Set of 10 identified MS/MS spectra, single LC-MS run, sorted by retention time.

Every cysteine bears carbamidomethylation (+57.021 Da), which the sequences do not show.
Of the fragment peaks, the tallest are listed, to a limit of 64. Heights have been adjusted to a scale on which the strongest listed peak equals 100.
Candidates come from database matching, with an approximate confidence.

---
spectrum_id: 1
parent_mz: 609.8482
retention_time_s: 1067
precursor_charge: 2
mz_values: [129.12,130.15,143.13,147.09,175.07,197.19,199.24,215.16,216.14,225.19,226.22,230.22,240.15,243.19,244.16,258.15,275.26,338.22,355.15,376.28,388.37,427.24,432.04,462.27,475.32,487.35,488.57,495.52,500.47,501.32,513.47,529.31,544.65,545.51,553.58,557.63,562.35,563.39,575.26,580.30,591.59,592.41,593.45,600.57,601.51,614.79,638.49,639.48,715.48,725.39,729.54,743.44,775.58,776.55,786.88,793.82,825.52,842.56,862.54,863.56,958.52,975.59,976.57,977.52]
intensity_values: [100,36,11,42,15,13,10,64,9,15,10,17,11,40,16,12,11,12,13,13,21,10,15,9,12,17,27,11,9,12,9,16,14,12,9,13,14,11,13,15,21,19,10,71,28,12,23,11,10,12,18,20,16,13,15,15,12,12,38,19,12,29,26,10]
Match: ELLSHYVTKK as its M+1 isotope
Confidence in the match: very high, 99%
Elemental formula: C56H92N14O16; Share of listed intensity explained: 54%; Protein match: Uncharacterized protein (A0A913XPA4)
Peak annotations: 129.12: y(1)-H2O; 147.09: y(1); 215.16: a(2); 225.19: b(2)-H2O; 243.19: b(2); 275.26: y(2); 338.22: b(3)-H2O; 376.28: y(3); 388.37: y(6) 2+; 432.04: y(7) 2+; 475.32: y(4); 488.57: y(8) 2+; 562.35: b(5)-H2O; 580.30: b(5); 600.57: precursor-H2O 2+; 638.49: y(5); 639.48: y(5) M+1; 725.39: b(6)-H2O; 743.44: b(6); 775.58: y(6); 842.56: b(7); 862.54: y(7); 863.56: y(7) M+1; 975.59: y(8)

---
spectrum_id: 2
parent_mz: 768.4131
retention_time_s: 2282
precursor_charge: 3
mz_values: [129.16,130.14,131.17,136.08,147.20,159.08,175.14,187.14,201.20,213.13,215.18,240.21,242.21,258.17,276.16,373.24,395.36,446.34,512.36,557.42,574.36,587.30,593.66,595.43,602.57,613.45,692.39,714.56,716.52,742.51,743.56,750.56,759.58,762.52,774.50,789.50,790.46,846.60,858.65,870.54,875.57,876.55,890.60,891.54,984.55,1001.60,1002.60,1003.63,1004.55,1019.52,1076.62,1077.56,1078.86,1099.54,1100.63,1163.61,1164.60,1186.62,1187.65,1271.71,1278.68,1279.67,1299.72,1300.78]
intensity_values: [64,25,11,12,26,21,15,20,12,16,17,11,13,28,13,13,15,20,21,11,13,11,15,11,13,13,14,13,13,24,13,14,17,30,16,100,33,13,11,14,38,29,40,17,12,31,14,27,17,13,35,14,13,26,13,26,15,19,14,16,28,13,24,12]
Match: IRELTEQNDSLKTTVQGLEK as its M+1 isotope
Confidence in the match: very high, 99%
Elemental formula: C97H168N28O36; Share of listed intensity explained: 44%
Peak annotations: 129.16: y(1)-H2O; 147.20: y(1); 242.21: a(2); 258.17: y(2)-H2O; 276.16: y(2); 373.24: y(10) 3+; 446.34: y(4); 512.36: b(4); 574.36: y(5); 595.43: b(5)-H2O; 602.57: y(11) 2+; 613.45: b(5); 714.56: b(12) 2+; 742.51: b(6); 743.56: b(6) M+1; 762.52: precursor-H2O 3+; 774.50: y(7); 870.54: b(7); 875.57: y(8); 984.55: b(8); 1003.63: y(9); 1004.55: y(9) M+1; 1078.86: b(19) 2+; 1099.54: b(9); 1100.63: b(9) M+1; 1186.62: b(10); 1187.65: b(10) M+1; 1299.72: b(11); 1300.78: b(11) M+1

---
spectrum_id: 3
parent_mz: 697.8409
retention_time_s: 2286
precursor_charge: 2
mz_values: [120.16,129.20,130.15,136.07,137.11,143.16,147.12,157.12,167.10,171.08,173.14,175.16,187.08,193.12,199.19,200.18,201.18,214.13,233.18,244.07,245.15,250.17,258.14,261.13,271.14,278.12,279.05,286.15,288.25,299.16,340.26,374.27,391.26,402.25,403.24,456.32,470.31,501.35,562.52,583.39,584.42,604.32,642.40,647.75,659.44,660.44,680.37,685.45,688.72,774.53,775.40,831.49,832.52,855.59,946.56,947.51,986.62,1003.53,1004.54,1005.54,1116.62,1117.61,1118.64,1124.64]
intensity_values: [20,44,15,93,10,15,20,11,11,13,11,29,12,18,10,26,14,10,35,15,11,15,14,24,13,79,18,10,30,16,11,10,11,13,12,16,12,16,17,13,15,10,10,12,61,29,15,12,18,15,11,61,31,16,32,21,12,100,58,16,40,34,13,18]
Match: YNLGDGDGTVNIR as its M+1 isotope
Confidence in the match: very high, 99%
Elemental formula: C58H92N18O22; Share of listed intensity explained: 51%; Protein match: Uncharacterized protein (A0A913XNT5)
Peak annotations: 157.12: y(1)-H2O; 175.16: y(1); 250.17: a(2); 261.13: b(2)-NH3; 278.12: b(2); 288.25: y(2); 374.27: b(3)-NH3; 391.26: b(3); 402.25: y(3); 501.35: y(4); 584.42: y(5)-H2O; 642.40: y(6)-NH3; 659.44: y(6); 660.44: y(6) M+1; 774.53: y(7); 831.49: y(8); 832.52: y(8) M+1; 946.56: y(9); 947.51: y(9) M+1; 1003.53: y(10); 1004.54: y(10) M+1; 1116.62: y(11); 1117.61: y(11) M+1

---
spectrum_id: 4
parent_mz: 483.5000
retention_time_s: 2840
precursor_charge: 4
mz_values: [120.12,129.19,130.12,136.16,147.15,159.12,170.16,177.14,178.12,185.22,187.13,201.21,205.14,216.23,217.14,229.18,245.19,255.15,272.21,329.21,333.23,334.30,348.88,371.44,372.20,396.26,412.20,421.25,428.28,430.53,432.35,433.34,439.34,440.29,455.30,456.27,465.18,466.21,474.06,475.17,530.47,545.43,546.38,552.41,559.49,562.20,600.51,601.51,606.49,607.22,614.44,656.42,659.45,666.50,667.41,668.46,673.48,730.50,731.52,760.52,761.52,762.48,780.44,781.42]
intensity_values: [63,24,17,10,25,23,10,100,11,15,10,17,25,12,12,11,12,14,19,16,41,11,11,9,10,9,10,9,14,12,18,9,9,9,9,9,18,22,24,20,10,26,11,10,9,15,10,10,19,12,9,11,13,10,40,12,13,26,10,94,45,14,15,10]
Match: IDELKEDLDEAENRIK as its M+1 isotope
Confidence in the match: high, 95%
Elemental formula: C81H136N22O32; Share of listed intensity explained: 10%
Peak annotations: 147.15: y(1); 201.21: a(2); 229.18: b(2); 530.47: y(4); 659.45: y(5); 666.50: y(11) 2+; 730.50: y(6) or y(12) 2+

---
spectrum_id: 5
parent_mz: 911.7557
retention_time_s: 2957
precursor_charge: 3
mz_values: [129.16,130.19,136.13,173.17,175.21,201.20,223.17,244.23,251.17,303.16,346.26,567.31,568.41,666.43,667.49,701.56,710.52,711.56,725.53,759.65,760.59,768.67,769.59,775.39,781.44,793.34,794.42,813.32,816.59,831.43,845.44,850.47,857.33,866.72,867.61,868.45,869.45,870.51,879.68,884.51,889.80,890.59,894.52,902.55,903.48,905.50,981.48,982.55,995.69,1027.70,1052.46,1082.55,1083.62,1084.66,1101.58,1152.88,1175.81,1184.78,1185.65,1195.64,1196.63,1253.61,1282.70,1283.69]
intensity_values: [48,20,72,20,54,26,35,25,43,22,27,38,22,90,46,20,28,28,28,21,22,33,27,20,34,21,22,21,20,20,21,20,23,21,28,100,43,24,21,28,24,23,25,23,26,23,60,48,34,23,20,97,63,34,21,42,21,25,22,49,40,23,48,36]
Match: YSLSNLDKM[+15.9949]EDHSLTISDVGYGDR as its M+2 isotope
Confidence in the match: very high, 99%
Elemental formula: C115H179N31O44S; Share of listed intensity explained: 60%
Peak annotations: 136.13: imm Y; 175.21: y(1); 223.17: a(2); 251.17: b(2); 346.26: b(3)-H2O; 567.31: y(5); 666.43: y(6); 667.49: y(6) M+1; 701.56: y(13)-H2O 2+; 710.52: y(13) 2+; 725.53: b(12) 2+; 775.39: b(7)-H2O; 781.44: y(7); 793.34: b(7); 816.59: b(14)-H2O 2+; 850.47: y(8)-H2O; 868.45: y(8); 869.45: y(8) M+1; 903.48: b(8)-H2O; 981.48: y(9); 982.55: y(9) M+1; 1027.70: y(18) 2+; 1082.55: y(10); 1083.62: y(10) M+1; 1175.81: y(21)-H2O 2+; 1184.78: y(21) 2+; 1195.64: y(11); 1196.63: y(11) M+1; 1282.70: y(12); 1283.69: y(12) M+1

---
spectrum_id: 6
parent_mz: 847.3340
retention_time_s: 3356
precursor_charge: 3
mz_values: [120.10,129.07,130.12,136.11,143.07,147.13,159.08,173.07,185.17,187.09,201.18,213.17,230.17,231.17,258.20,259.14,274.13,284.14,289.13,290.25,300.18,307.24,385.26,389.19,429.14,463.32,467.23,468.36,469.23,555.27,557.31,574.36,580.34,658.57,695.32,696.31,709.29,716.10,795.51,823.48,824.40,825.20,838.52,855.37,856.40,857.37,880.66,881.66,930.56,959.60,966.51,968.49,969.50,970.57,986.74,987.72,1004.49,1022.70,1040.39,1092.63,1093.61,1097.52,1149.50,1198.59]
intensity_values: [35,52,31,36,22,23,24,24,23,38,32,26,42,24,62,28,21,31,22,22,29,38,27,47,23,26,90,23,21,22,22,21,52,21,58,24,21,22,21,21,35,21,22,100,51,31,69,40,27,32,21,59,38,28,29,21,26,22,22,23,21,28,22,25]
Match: YGLEECQCTAETELCDICCK as its M+1 isotope
Confidence in the match: very high, 99%
Elemental formula: C100H159N27O40S5; Share of listed intensity explained: 36%; Protein match: ADAM10 endopeptidase (A0A913XV00)
Peak annotations: 136.11: imm Y; 147.13: y(1); 289.13: y(2)-H2O; 307.24: y(2); 463.32: b(4); 467.23: y(3); 468.36: y(3) M+1; 574.36: b(5)-H2O; 580.34: y(4); 695.32: y(5); 696.31: y(5) M+1; 855.37: y(6); 856.40: y(6) M+1; 968.49: y(7); 969.50: y(7) M+1; 1040.39: b(8); 1097.52: y(8); 1198.59: y(9)

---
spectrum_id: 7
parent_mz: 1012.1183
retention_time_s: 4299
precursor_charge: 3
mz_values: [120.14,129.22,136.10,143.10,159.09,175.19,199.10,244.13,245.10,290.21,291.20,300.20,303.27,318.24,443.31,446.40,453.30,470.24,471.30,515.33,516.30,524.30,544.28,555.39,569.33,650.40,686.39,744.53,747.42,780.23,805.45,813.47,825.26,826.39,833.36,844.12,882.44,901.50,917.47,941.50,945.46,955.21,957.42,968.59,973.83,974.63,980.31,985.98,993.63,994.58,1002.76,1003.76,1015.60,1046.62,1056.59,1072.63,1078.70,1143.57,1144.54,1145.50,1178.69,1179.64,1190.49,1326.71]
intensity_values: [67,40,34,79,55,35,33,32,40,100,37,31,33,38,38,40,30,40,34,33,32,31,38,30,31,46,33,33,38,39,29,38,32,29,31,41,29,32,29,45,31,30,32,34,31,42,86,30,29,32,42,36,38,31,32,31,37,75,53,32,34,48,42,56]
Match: IPSDEDSFNNDIEDWISDKYFAEQR as its M+1 isotope
Confidence in the match: high, 90%
Elemental formula: C133H189N33O49; Share of listed intensity explained: 23%; Protein match: Lipoxygenase domain-containing protein (A0A913X8E2)
Peak annotations: 120.14: imm F; 136.10: imm Y; 159.09: imm W; 175.19: y(1); 303.27: y(2); 650.40: y(5); 744.53: b(7); 813.47: y(6); 844.12: y(13) 2+; 941.50: y(7); 1056.59: y(8); 1143.57: y(9); 1144.54: y(9) M+1

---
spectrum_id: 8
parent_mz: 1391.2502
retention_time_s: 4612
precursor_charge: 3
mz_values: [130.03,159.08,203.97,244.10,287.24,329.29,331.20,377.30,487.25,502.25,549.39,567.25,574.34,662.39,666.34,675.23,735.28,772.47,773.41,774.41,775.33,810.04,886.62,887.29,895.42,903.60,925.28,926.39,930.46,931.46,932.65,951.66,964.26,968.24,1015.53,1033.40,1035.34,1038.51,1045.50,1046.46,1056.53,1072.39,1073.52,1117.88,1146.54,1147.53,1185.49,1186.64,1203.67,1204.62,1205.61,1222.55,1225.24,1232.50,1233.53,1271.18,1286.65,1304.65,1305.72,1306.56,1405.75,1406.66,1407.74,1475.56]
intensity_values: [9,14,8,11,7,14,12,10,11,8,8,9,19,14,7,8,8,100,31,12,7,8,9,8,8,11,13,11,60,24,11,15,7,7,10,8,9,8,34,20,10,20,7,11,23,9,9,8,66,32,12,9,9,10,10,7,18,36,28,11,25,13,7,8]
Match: GSCDFDKDFCGWSQDILGDNFDWTTGTDGTPTSGTGPR as its M+1 isotope
Confidence in the match: high, 90%
Elemental formula: C177H252N48O66S2; Share of listed intensity explained: 68%; Protein match: MAM domain-containing protein (A0A913XEE5)
Peak annotations: 159.08: imm W; 244.10: y(5) 2+; 287.24: b(3)-H2O; 329.29: y(3); 487.25: y(5); 567.25: b(5); 574.34: y(6); 675.23: y(7); 772.47: y(8); 773.41: y(8) M+1; 903.60: b(15) 2+; 925.28: b(8); 930.46: y(10); 931.46: y(10) M+1; 1045.50: y(11); 1046.46: y(11) M+1; 1072.39: b(9); 1073.52: b(9) M+1; 1146.54: y(12); 1147.53: y(12) M+1; 1185.49: y(13)-H2O; 1203.67: y(13); 1204.62: y(13) M+1; 1232.50: b(10); 1286.65: y(14)-H2O; 1304.65: y(14); 1305.72: y(14) M+1; 1405.75: y(15); 1406.66: y(15) M+1; 1475.56: b(12)

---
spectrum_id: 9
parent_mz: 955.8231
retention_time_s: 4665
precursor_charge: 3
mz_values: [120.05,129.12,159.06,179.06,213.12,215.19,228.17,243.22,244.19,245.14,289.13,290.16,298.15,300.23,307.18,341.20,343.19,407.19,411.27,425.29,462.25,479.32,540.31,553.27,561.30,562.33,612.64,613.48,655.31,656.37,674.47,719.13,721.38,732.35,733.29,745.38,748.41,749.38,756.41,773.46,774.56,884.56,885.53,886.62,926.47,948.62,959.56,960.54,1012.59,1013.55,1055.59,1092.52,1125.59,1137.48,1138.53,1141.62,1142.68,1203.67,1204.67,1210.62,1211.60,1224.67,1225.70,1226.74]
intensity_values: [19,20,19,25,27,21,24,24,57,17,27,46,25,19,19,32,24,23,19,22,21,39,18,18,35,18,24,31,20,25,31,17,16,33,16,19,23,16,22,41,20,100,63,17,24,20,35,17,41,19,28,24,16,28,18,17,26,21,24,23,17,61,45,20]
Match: ELVQSLLDNLSESPDPDQPIIVEASR as its M+1 isotope
Confidence in the match: high, 90%
Elemental formula: C123H202N32O46; Share of listed intensity explained: 33%
Peak annotations: 215.19: a(2); 243.22: b(2); 244.19: y(2)-H2O; 462.25: y(4); 540.31: b(5)-NH3; 561.30: y(5); 656.37: y(6)-H2O; 674.47: y(6); 719.13: y(13) 2+; 884.56: y(8); 885.53: y(8) M+1; 1012.59: y(9) or b(9); 1125.59: b(10); 1224.67: y(11); 1225.70: y(11) M+1

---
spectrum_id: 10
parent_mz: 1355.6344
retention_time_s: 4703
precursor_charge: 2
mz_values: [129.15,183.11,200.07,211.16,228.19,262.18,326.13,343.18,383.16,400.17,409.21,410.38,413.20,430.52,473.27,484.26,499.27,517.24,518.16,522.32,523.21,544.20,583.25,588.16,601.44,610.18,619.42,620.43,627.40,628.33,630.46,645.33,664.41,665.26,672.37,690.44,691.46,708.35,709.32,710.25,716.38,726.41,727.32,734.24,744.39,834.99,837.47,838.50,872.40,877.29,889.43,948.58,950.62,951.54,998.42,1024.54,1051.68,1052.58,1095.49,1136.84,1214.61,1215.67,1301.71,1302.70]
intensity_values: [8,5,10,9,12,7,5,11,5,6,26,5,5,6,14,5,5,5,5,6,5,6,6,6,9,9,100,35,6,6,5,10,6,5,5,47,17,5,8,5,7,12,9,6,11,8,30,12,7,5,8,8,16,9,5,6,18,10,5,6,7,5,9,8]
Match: NLDSGTGVYAGDEESYTLFAPLFDK as its M+1 isotope
Confidence in the match: very high, 99%
Elemental formula: C122H177N27O43; Share of listed intensity explained: 74%; Protein match: Arginine kinase (A0A913Y1U4)
Peak annotations: 129.15: y(1)-H2O; 200.07: a(2); 211.16: b(2)-NH3; 228.19: b(2); 262.18: y(2); 326.13: b(3)-NH3; 343.18: b(3); 409.21: y(3); 410.38: y(3) M+1; 413.20: b(4)-NH3; 522.32: y(4); 588.16: b(6); 601.44: y(5)-H2O; 619.42: y(5); 620.43: y(5) M+1; 627.40: b(7)-H2O; 628.33: b(7)-NH3; 645.33: b(7); 672.37: y(6)-H2O; 690.44: y(6); 691.46: y(6) M+1; 716.38: a(8); 726.41: b(8)-H2O; 744.39: b(8); 837.47: y(7); 838.50: y(7) M+1; 889.43: b(9)-H2O; 950.62: y(8); 951.54: y(8) M+1; 1051.68: y(9); 1052.58: y(9) M+1; 1214.61: y(10); 1215.67: y(10) M+1; 1301.71: y(11); 1302.70: y(11) M+1

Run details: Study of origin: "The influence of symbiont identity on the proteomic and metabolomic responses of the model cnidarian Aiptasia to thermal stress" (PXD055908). The sample under study is from Exaiptasia diaphana. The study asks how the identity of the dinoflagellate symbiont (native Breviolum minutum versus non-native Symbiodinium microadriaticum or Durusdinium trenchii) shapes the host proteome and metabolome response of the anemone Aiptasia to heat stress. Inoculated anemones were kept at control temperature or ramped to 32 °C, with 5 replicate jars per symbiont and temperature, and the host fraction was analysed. Sample conditions: material: host tissue fraction (symbionts removed). The protease used was trypsin. The mass spectrometer used was Orbitrap Fusion Lumos, with HCD as the fragmentation method. The fragment scans are low resolution (about ±0.5 m/z).